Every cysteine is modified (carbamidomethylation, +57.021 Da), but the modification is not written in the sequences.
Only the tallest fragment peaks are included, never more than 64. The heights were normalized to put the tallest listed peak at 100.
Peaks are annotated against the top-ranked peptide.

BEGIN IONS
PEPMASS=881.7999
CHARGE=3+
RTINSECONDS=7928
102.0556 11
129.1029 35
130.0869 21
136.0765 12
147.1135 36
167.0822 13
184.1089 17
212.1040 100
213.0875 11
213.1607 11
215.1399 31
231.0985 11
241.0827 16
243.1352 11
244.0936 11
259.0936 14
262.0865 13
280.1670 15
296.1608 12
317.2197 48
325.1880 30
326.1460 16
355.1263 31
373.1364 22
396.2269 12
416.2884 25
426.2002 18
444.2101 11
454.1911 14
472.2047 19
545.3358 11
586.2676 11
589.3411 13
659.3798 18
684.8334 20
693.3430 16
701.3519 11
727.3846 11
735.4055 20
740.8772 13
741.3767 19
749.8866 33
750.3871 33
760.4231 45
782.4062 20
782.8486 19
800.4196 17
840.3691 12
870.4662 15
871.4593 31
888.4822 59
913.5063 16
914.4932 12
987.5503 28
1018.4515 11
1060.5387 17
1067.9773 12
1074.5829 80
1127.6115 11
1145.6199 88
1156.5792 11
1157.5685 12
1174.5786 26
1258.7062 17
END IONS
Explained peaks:
147.1135: y1
317.2197: y3
416.2884: y4
545.3358: y5
659.3798: y6
760.4231: y7
888.4822: y8
987.5503: y9
1074.5829: y10
1145.6199: y11
1258.7062: y12
735.4055: y14²⁺
259.0936: b2
373.1364: b3
472.2047: b4
701.3519: b6
800.4196: b7
913.5063: b8
1060.5387: b9
1174.5786: b10
693.3430: b12²⁺
749.8866: b13²⁺
129.1029: y1-H2O
130.0869: y1-NH3
870.4662: y8-H2O
871.4593: y8-NH3
1127.6115: y11-H2O
241.0827: b2-H2O
355.1263: b3-H2O
454.1911: b4-H2O
782.4062: b7-H2O
1156.5792: b10-H2O
684.8334: b12-NH3²⁺
740.8772: b13-H2O²⁺
741.3767: b13-NH3²⁺
102.0556: a1
231.0985: a2
444.2101: a4
184.1089: int NP-CO
212.1040: int NP
213.1607: int VL
244.0936: int EN
262.0865: int M[Oxidation]N
325.1880: int PNI
326.1460: int NPN
396.2269: int PNIA
750.3871: b13²⁺+i
Plausible peptides:
* EENVKTVLM[Oxidation]NPNIASVQTNEVGLK 0.99
Chemical formula: C112H191N31O40S; Precursor error: +7.3 ppm; Protein match: Carbamoyl-phosphate synthase [ammonia], mitochondrial (CPS1, P31327); Organism: Homo sapiens; Neutral mass: 2642.378 Da; Order not fixed by the main ion series: K5-T6, P11-N12, G22-L23

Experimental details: This one is from Homo sapiens. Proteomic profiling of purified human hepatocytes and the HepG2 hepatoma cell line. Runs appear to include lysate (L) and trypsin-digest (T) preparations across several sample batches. Conditions of this sample: method: Q Exactive, LC-MS/MS. Cleaved with trypsin. Precursor fragmentation: HCD.